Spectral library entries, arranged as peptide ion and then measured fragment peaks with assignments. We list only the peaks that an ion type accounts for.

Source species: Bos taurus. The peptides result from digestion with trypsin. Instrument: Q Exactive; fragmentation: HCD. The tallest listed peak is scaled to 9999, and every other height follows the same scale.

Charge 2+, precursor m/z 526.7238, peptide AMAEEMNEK
147.1131 [6985] "y1"
175.0904 [6578] "a2"
203.0855 [3784] "b2"
258.1462 [4416] "y2-H2O"
276.1561 [3817] "y2"
373.1714 [603] "y3-NH3"
390.1971 [1091] "y3"
521.2397 [1795] "y4"
632.2705 [612] "y5-H2O"
650.2819 [2469] "y5"
779.3259 [2730] "y6"
850.3624 [9999] "y7"
ID confidence: 99%

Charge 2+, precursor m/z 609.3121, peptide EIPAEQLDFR
175.1188 [1685] "y1"
215.1387 [6154] "a2"
243.1337 [1255] "b2"
322.1874 [6411] "y2"
488.2477 [9999] "y8++"
660.3452 [1560] "y5-H2O"
807.4037 [3389] "y6"
878.4399 [2975] "y7"
975.4890 [6990] "y8"
ID confidence: 99%

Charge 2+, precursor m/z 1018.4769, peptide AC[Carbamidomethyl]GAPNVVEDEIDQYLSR
175.1190 [1407] "y1"
212.1032 [3249] "internal-PN"
232.0751 [1393] "b2"
262.1525 [1627] "y2"
289.0964 [6879] "b3"
311.1717 [3755] "internal-PNV"
332.1385 [2593] "a4"
360.1330 [2822] "b4"
375.2344 [1348] "y3"
410.2412 [1293] "internal-PNVV"
538.3007 [1680] "y4"
554.2033 [1084] "b6-NH3"
666.3563 [2961] "y5"
670.2980 [2235] "b7"
752.3450 [1319] "b8-NH3"
769.3663 [1235] "b8"
781.3840 [3139] "y6"
838.9119 [8427] "y14++"
894.4649 [1860] "y7"
1023.5078 [2573] "y8"
1138.5376 [4152] "y9"
1249.5758 [1088] "y10-H2O"
1267.5806 [8129] "y10"
1366.6500 [9999] "y11"
1465.7219 [2038] "y12"
1579.7515 [1250] "y13"
1676.8162 [9442] "y14"
1804.8724 [1108] "y16"
ID confidence: 99%